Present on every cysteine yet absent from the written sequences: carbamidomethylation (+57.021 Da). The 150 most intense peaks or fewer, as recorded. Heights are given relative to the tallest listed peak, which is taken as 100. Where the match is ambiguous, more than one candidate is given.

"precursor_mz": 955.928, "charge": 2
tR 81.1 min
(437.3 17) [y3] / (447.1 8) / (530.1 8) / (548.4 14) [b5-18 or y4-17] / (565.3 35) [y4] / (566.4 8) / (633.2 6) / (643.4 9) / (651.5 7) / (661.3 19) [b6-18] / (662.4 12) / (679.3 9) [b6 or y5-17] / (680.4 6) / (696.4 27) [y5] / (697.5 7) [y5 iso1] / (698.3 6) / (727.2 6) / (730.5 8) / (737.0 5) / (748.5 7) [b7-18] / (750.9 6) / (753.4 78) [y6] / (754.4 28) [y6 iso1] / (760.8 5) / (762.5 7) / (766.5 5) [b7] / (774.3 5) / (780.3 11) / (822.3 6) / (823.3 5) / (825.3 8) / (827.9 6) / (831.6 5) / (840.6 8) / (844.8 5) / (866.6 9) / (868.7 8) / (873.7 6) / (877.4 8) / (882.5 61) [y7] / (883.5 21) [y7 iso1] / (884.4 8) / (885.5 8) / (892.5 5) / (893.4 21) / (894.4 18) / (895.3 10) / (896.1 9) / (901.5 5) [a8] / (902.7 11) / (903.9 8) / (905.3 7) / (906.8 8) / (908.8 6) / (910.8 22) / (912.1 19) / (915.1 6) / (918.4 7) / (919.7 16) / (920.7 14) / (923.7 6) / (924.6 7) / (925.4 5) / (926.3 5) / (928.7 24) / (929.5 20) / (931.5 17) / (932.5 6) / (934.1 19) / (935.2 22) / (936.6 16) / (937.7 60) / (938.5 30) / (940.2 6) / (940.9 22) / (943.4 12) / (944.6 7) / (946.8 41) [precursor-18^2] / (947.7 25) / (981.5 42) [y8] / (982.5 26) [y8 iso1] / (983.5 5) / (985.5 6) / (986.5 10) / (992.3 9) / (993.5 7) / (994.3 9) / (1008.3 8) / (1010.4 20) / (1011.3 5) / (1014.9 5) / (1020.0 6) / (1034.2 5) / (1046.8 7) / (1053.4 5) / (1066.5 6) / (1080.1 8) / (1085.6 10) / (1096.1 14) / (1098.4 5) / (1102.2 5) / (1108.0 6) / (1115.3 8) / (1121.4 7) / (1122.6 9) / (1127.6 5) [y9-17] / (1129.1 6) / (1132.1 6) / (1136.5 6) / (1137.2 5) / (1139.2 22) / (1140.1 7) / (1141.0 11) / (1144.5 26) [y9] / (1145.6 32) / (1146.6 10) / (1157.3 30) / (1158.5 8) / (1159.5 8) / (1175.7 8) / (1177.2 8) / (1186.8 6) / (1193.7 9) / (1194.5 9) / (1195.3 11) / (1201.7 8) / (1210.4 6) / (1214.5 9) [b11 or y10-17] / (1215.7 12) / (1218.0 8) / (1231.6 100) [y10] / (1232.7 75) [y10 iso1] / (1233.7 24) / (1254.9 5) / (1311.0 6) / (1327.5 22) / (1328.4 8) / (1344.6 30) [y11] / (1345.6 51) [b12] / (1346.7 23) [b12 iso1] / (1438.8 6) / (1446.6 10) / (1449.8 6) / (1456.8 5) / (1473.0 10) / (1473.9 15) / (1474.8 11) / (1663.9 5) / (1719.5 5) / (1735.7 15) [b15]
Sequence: TFDTTISYVEGMQFDR selected as M+1
Est. probability: 85%
Next best: other (prob. 15%)
Calculated monoisotopic mass: 1908.8564 Da | Matched intensity: 38% | Order not shown by the fragments: T1-T5, F14-D15

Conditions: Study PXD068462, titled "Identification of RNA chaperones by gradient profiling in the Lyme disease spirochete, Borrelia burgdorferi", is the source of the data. This sample is of Borreliella burgdorferi origin. Sample details: run type: fraction series; strain: B31-5A4; material: cell lysate; medium: BSK-II medium; extract: glycerol gradient 10-40% fraction; fraction: fraction 7. Enzyme: trypsin. Fragmentation: CID; instrument: LTQ Orbitrap Velos. Expect fragment mass errors of up to 0.5 m/z.